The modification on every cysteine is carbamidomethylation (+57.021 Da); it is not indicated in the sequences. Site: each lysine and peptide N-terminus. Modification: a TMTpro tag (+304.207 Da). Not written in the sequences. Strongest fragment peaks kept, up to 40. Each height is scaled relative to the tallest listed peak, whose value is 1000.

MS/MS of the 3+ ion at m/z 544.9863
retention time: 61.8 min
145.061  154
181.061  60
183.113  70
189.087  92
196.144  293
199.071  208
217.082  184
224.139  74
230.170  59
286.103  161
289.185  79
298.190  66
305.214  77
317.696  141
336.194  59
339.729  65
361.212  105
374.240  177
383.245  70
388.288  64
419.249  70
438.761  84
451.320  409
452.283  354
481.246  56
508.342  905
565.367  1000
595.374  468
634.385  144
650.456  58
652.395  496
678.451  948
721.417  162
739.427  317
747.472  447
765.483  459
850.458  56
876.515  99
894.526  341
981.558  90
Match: FLLSESGSGK - high
Elemental formula: C61[13C]14H123N13[15N]4O22 | Calculated mass: 1631.9380 Da | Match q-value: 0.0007 | Protein's organism: Mus musculus | Order not shown by the fragments: none
Fragment annotation: 565.367: b2, 678.451: b3, 508.342: y2, 652.395: y4, 595.374: y3, 765.483: b4, 747.472: b4-H2O, 451.320: y1, 452.283: b1, 894.526: b5, 739.427: y5, 199.071: int SE-H2O, 217.082: int SE, 721.417: y5-H2O, 145.061: int SG, 634.385: y4-H2O, 317.696: y4-H2O 2+, 361.212: y5-H2O 2+, 876.515: b5-H2O, 189.087: int SE-CO, 981.558: b6, 289.185: y3-H2O 2+, 305.214: cleaved tag, 298.190: y3 2+, 650.456: a3, 850.458: y6-H2O

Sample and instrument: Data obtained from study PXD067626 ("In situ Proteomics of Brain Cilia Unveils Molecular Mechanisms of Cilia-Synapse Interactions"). The sample was sourced from Mus musculus. The sample: extract: streptavidin-enriched biotinylated proteins; fraction: fraction 11. Digest: trypsin. Fragmentation = HCD.